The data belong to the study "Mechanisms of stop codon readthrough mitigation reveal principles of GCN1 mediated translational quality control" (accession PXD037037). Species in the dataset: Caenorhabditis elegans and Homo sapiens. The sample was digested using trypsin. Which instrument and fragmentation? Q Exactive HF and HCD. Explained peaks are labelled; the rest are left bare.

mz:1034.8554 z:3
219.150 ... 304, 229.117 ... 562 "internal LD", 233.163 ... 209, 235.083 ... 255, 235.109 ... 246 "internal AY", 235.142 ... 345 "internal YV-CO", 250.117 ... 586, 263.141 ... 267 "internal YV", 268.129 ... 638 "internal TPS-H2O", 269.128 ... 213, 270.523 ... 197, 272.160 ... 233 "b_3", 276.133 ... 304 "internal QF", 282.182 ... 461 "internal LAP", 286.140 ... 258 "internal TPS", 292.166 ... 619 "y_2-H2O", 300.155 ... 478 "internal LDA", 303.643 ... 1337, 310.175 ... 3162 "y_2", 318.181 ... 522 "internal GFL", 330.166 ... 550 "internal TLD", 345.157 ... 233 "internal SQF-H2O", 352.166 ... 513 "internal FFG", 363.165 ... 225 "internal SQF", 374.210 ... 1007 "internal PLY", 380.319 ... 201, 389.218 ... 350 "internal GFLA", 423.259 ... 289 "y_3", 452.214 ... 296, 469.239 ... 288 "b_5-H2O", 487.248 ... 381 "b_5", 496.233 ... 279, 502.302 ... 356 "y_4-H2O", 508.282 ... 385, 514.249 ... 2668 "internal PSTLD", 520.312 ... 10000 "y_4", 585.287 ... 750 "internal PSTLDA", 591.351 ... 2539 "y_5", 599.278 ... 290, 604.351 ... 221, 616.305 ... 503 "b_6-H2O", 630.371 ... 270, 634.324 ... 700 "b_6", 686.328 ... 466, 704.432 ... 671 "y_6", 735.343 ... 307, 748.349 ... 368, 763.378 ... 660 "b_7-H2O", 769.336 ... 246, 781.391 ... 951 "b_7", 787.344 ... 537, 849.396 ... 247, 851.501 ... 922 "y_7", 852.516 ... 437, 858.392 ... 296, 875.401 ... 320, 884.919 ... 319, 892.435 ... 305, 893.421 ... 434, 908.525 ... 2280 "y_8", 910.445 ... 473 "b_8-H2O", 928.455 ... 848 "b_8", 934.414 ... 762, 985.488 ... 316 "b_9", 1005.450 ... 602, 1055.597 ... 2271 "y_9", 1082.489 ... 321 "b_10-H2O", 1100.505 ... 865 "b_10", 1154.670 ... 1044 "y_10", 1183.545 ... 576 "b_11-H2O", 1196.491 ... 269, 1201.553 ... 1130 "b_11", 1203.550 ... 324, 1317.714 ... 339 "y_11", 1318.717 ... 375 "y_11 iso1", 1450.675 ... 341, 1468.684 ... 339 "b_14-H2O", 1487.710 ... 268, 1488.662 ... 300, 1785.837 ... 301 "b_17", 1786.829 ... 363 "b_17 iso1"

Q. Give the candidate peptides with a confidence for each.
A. LGTSQFFFGDTPSTLDAYVFGFLAPLYK
Posterior probability: 99%
Alternative assignments: -

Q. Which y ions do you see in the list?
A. y2, y3, y4, y5, y6, y7, y8, y9, y10 and y11.

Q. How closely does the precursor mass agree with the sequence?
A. Referenced to the computed m/z of 1034.8548, the error is +0.6 ppm.

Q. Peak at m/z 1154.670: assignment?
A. mz=1154.670; ion=y_10; description=the last 10 residues (VFGFLAPLYK), charge 1+

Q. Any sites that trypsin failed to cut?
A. It has none.